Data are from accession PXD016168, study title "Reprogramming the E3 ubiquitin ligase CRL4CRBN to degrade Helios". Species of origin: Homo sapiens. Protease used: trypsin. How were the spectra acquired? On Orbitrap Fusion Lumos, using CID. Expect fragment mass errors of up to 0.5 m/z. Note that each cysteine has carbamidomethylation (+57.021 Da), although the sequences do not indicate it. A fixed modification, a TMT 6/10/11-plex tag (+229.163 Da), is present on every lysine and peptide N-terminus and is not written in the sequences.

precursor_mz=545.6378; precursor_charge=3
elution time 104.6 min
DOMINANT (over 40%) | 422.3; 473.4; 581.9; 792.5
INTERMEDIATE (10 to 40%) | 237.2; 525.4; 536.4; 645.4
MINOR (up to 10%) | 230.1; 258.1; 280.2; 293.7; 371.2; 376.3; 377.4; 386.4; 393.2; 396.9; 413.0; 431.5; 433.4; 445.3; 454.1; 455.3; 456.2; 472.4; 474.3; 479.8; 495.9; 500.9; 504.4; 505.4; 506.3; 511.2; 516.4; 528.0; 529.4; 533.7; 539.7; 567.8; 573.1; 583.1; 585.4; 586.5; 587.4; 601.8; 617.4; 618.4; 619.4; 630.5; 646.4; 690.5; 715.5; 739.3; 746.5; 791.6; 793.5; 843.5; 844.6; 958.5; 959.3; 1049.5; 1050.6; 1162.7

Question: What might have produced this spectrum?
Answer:
1. TANEFPCLPK 99%

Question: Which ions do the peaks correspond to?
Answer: 237.2 y2^2, 376.3 y1, 377.4 y1+i, 396.9 b5^2, 422.3 y5^2, 445.3 b6^2, 473.4 y2, 474.3 y2+i, 495.9 y6^2, 525.4 b7^2, 539.7 prec-H2O^3, 581.9 b8^2, 586.5 y3, 587.4 y3+i, 645.4 b4, 646.4 b4+i, 746.5 y4, 792.5 b5, 793.5 b5+i, 843.5 y5, 844.6 y5+i, 1049.5 b7, 1050.6 b7+i, 1162.7 b8

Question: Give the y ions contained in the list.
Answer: y1, y2, y3, y4, y5 and y6.